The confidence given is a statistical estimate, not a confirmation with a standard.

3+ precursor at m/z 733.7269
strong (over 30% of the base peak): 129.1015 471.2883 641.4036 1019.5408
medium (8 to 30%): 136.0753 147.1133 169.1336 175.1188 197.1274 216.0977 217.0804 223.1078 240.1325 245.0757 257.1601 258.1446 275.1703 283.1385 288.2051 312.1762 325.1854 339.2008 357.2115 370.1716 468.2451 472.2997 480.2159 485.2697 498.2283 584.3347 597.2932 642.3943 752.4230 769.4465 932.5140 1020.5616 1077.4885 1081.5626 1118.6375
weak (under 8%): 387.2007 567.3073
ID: VKEVQPGQSQVSYQGLPVQK, 0.98
Modified residues: none | Molecular formula: C97H159N27O31 | Calculated mass: 2198.1695 Da | Share of listed intensity explained: 75% | Bond coverage: 10 of 19 | Protein: Latent-transforming growth factor beta-binding protein 1 (Ltbp1, Q00918) | Organism: Rattus norvegicus
Assignments:
ion	m/z
y1-H2O	129.1015
Y immonium	136.0753
y1	147.1133
int(PV-CO)	169.1336
int(PV)	197.1274
int(QS)	216.0977
y2-H2O	257.1601
y2-NH3	258.1446
y2	275.1703
int(QPG)	283.1385
int(VQP)	325.1854
b3-H2O	339.2008
b3	357.2115
int(PGQS)	370.1716
b9-H2O++	468.2451
y4	471.2883
int(KEVQ)	485.2697
int(PGQSQ)	498.2283
b5-NH3	567.3073
b5	584.3347
int(PGQSQV)	597.2932
y6	641.4036
y7-NH3	752.4230
y7	769.4465
y8	932.5140
y9	1019.5408
b10	1081.5626
y10	1118.6375

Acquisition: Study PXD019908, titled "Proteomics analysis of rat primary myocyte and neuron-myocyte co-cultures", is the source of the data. Material from Rattus norvegicus was analysed. enzyme=trypsin. The mass spectrometer used for acquisition was Q Exactive.